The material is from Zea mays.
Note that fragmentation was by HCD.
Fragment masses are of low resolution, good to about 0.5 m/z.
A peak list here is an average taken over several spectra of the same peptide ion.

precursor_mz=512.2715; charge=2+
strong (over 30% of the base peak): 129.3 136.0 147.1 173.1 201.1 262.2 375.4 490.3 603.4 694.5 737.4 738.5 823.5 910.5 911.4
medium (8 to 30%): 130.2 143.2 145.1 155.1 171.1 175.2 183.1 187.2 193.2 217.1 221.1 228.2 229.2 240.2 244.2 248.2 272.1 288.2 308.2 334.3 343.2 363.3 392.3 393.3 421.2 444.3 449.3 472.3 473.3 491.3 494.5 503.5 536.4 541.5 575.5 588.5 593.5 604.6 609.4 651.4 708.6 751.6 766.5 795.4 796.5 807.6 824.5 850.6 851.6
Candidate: LSGYIDIDK (prob. 0.99)
Formula: C46H74N10O16 | Calculated mass: 1022.5284 Da | Share of listed intensity explained: 52% | Residues the ladder does not order: none
Peak identities: imm(Y) 136.0; y1 147.1; a2 173.1; b2-18 183.1; b2 201.1; b3-18 240.2; y2-18 244.2; y2 262.2; y3 375.4; y4-17 473.3; y4 490.3; y4 iso1 491.3; parent-18^2 503.5; y5 603.4; y5 iso1 604.6; y6 766.5; y7 823.5; y7 iso1 824.5; y8 910.5; y8 iso1 911.4